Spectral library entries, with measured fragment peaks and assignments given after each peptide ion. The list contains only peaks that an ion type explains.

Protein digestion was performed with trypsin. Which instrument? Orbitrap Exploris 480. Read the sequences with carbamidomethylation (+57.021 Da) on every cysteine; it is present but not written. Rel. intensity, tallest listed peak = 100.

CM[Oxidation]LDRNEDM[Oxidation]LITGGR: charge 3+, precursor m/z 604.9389
112.087 7 imm. R-NH3
133.043 32 a1+
158.092 7 y1-NH3+
175.119 30 y1+
244.075 13 b2-CH4SO+
289.162 23 y3+
308.073 22 b2+
373.183 13 y4-NH3+
390.209 100 y4+
503.294 68 y5+
525.703 29 b8++
583.607 9 prec-CH4SO+++
599.219 20 b9++
616.380 27 y6+
639.322 7 y11++
664.836 17 y12-CH4SO++
696.831 17 y12++
697.337 17 y12++ 13C
699.416 10 y7-CH4SO+
721.374 46 y13-CH4SO++
753.372 36 y13++
763.408 12 y7+
814.443 9 y8-CH4SO+
986.396 9 b8-CH4SO+
1050.403 10 b8+
Confidence in the match: 99%